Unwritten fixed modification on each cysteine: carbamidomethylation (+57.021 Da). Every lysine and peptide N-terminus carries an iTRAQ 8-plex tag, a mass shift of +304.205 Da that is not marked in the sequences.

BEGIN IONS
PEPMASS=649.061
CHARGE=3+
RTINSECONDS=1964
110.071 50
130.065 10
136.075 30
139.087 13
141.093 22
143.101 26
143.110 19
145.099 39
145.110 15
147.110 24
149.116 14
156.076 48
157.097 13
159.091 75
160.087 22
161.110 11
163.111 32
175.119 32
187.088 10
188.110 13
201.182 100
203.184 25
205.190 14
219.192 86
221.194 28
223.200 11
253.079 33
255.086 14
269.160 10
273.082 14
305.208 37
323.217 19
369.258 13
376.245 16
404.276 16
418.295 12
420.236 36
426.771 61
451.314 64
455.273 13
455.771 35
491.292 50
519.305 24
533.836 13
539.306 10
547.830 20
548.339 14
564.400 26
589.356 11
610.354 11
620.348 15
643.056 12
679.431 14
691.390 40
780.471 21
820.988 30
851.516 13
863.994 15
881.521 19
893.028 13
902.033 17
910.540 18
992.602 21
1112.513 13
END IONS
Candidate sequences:
  KDEITADLK (98%)
Elemental formula: C65[13C]21H149N20[15N]3O26; Share of listed intensity explained: 20%; Backbone bonds with an ion: 7 of 8; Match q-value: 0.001; Observed mass: 1944.161 Da; Cleavage: one end was not made by the enzyme; Stretches of unproven order: T5-A6
Peak identities:
  451.314 y1
  426.771 b2++
  491.292 b3++
  691.390 b7++
  564.400 y2
  547.830 b4++
  679.431 y3
  851.516 y5
  369.258 b1++
  643.056 prec-H2O+++
  589.356 b5-H2O++

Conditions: The sample was sourced from Penaeus vannamei. Recorded for this sample: material: hepatopancreas; treatment: white spot syndrome virus infection; time: 12 h post infection. Proteins were proteolysed with trypsin. The instrument was Q Exactive HF.